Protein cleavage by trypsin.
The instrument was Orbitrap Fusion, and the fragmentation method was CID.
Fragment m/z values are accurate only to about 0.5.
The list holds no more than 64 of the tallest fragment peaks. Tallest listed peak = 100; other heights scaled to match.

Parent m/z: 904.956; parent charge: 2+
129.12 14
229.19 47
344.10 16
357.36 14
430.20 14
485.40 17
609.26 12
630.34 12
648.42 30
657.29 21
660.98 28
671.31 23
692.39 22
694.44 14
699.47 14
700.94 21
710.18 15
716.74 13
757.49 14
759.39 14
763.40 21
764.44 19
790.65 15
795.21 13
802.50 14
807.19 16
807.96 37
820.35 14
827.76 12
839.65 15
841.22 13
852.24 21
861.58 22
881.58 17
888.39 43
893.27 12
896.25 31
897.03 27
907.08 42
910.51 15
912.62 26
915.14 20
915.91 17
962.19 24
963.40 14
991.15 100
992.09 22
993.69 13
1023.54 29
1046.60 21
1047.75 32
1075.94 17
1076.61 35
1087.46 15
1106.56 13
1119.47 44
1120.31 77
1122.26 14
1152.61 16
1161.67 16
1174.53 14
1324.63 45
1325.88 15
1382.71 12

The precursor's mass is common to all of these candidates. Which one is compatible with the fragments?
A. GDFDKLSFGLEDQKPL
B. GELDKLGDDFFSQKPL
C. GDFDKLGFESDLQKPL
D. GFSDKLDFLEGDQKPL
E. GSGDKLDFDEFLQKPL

D, that is, GFSDKLDFLEGDQKPL. How many b and y ions does each candidate match? 9 for A, 6 for B, 7 for C, 16 for D and 7 for E.

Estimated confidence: 0.99
Peak assignments:
ion	m/z
y2	229.19
y3	357.36
y4	485.40
b6-18	630.34
b6	648.42
y6	657.29
y13(2+)	759.39
b7	763.40
b15(2+)	839.65
precursor-18(2+)	896.25
b8	910.51
b9	1023.54
y9	1046.60
b10	1152.61
y10	1161.67
b12	1324.63